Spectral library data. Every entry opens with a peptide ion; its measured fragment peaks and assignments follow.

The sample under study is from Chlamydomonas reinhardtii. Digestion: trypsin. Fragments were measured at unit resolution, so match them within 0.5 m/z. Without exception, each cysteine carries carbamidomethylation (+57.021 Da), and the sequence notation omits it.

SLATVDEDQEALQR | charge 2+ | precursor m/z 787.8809
303.2, 18 [y2]
416.3, 37 [y3]
436.4, 14
445.0, 14
454.2, 26 [b5-H2O]
487.4, 23 [y4]
587.3, 17 [b6]
616.5, 17 [y5]
625.9, 15
628.4, 15
645.5, 15
652.5, 32 [y11(2+)]
670.5, 20
679.5, 20
687.7, 26
688.4, 41
695.7, 39
699.4, 15
734.4, 14
739.3, 14
744.4, 17 [y6]
746.7, 17
751.7, 15
752.5, 16
761.4, 15
762.2, 27
766.2, 42
767.2, 19
768.4, 17
769.5, 43
770.5, 42
771.5, 20
775.3, 15
776.1, 24
779.0, 72 [parent-H2O(2+)]
779.8, 22
834.0, 43
834.9, 19
846.8, 29
859.3, 34 [y7]
860.3, 21 [y7 isotope]
887.9, 29
888.9, 19
942.0, 87
942.9, 24
955.8, 16
975.9, 23
988.5, 18 [y8]
989.6, 18
996.7, 19
1002.7, 16
1009.6, 38
1010.6, 23
1103.6, 100 [y9]
1104.6, 63 [y9 isotope]
1112.7, 84
1113.7, 60
1114.6, 20
1141.7, 14 [b11-H2O]
1148.9, 21
1159.7, 17 [b11]
1160.6, 20
1202.7, 23 [y10]
1203.7, 17 [y10 isotope]
Confidence in the match: 0.99

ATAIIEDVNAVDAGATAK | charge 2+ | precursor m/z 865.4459
447.3, 8 [y5]
518.4, 10 [y6]
531.4, 8
543.2, 9
599.4, 7 [b6]
633.4, 33 [y7]
634.3, 8 [y7 isotope]
647.0, 6
687.3, 7
696.3, 8 [b7-H2O]
704.9, 100
705.9, 8
706.6, 7
710.5, 12
714.3, 10 [b7]
732.5, 19 [y8]
734.8, 7
795.6, 20 [b8-H2O]
803.4, 18 [y9]
804.5, 8 [y9 isotope]
806.2, 6
813.5, 14 [b8]
817.2, 9
833.7, 7
834.7, 8
835.5, 7
846.7, 8
847.6, 21
848.5, 7
856.3, 6
903.8, 9
917.5, 40 [y10]
918.6, 18 [y10 isotope]
927.5, 8 [b9]
928.7, 6
965.7, 7
978.1, 6
998.5, 16 [b10]
1000.0, 65
1000.6, 73
1001.5, 6
1016.6, 12 [y11]
1031.7, 7
1077.6, 6
1081.7, 6
1097.7, 17 [b11]
1113.1, 7
1124.6, 7
1125.7, 7
1131.7, 25 [y12]
1132.7, 6 [y12 isotope]
1163.6, 34
1164.7, 18
1175.5, 7
1190.8, 7
1191.7, 8
1192.8, 8
1212.7, 9 [b12]
1260.6, 32 [y13]
1261.7, 17 [y13 isotope]
1292.8, 8
1293.9, 7
1373.7, 20 [y14]
1374.7, 10 [y14 isotope]
Confidence in the match: 0.99

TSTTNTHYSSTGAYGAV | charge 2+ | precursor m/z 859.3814
409.2, 13 [y4]
638.5, 7 [y7]
710.0, 7
711.0, 8
719.1, 25
719.9, 11
725.5, 8 [y8]
728.1, 28
728.9, 7
737.1, 28 [b14(2+)]
738.0, 7
738.8, 7
743.3, 9 [b7]
747.6, 21
748.4, 7
756.6, 27
757.4, 9
760.6, 7
765.5, 31 [y15(2+) or b15(2+)]
766.3, 8
770.0, 7
773.8, 9
774.7, 15
782.8, 30
783.6, 58
786.7, 8
787.5, 14
792.1, 83
793.0, 25
795.5, 10
796.6, 9
801.1, 100 [b16(2+)]
801.9, 21
810.6, 7
822.9, 7
824.0, 9
825.2, 32
826.2, 9
827.1, 8
829.8, 11
830.7, 10
832.7, 16
836.9, 7
837.7, 13
838.4, 7
841.5, 43
842.5, 22
848.2, 8
850.7, 28 [parent-H2O(2+)]
896.7, 7
906.5, 7 [b8]
933.0, 8
976.7, 7
993.4, 13 [b9]
994.6, 7 [b9 isotope]
1080.5, 9 [b10]
1164.5, 7 [b11-NH3]
1181.6, 11 [b11]
1182.6, 8 [b11 isotope]
1309.7, 38 [b13]
1310.6, 27 [b13 isotope]
1311.6, 7
1472.8, 9 [b14]
1473.8, 7 [b14 isotope]
Confidence in the match: 0.99